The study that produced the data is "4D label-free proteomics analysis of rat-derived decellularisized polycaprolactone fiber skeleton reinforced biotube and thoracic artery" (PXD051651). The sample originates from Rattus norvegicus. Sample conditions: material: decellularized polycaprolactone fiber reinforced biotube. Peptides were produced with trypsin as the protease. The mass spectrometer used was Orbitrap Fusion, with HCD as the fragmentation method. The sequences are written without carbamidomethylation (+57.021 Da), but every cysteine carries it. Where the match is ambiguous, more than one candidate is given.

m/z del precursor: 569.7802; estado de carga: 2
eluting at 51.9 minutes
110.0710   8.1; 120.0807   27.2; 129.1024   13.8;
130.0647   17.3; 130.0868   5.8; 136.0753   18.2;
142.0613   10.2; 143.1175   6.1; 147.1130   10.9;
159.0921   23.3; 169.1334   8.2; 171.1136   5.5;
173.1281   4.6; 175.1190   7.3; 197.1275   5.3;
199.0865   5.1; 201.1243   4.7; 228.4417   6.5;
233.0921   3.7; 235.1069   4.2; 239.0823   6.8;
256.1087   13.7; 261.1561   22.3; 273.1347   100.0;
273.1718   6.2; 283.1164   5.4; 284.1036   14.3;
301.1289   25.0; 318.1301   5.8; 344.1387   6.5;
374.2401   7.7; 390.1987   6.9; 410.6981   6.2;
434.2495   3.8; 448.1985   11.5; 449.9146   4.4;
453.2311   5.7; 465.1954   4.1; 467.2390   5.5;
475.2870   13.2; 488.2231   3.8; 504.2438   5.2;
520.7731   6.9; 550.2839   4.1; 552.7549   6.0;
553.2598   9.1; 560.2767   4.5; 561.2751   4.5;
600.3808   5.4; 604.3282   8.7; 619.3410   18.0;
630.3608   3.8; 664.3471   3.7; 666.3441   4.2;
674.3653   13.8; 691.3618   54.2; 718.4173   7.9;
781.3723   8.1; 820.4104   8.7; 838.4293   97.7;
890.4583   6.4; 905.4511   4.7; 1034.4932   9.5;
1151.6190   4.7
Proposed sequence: NWFSETLNK
ID confidence: near certain, 99%
Other candidates: none in contention
PTMs: none | Formula: C52H75N13O16 | Monoisotopic mass: 1137.5455 Da | Bonds covered: 7 of 8 | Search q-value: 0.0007 | Protein: Apolipoprotein C-I (Apoc1, P19939) | Location: 70-78 | Protein's organism: Rattus norvegicus | Order not fixed by the main ion series: N1-W2
Fragment assignments:
110.0710   8.1 none; 120.0807   27.2 F immonium; 129.1024   13.8 y1-H2O;
130.0647   17.3 none; 130.0868   5.8 y1-NH3; 136.0753   18.2 none;
142.0613   10.2 none; 143.1175   6.1 none; 147.1130   10.9 y1;
159.0921   23.3 W immonium; 169.1334   8.2 none; 171.1136   5.5 none;
173.1281   4.6 none; 175.1190   7.3 none; 197.1275   5.3 none;
199.0865   5.1 none; 201.1243   4.7 none; 228.4417   6.5 none;
233.0921   3.7 none; 235.1069   4.2 int FS; 239.0823   6.8 none;
256.1087   13.7 none; 261.1561   22.3 y2; 273.1347   100.0 a2;
273.1718   6.2 none; 283.1164   5.4 b2-H2O; 284.1036   14.3 b2-NH3;
301.1289   25.0 b2; 318.1301   5.8 int SET; 344.1387   6.5 none;
374.2401   7.7 y3; 390.1987   6.9 none; 410.6981   6.2 none;
434.2495   3.8 none; 448.1985   11.5 b3; 449.9146   4.4 none;
453.2311   5.7 none; 465.1954   4.1 int FSET; 467.2390   5.5 none;
475.2870   13.2 y4; 488.2231   3.8 none; 504.2438   5.2 y8-NH3 2+;
520.7731   6.9 none; 550.2839   4.1 none; 552.7549   6.0 none;
553.2598   9.1 none; 560.2767   4.5 none; 561.2751   4.5 none;
600.3808   5.4 none; 604.3282   8.7 y5; 619.3410   18.0 none;
630.3608   3.8 none; 664.3471   3.7 none; 666.3441   4.2 none;
674.3653   13.8 none; 691.3618   54.2 y6; 718.4173   7.9 none;
781.3723   8.1 none; 820.4104   8.7 y7-H2O; 838.4293   97.7 y7;
890.4583   6.4 none; 905.4511   4.7 none; 1034.4932   9.5 none;
1151.6190   4.7 none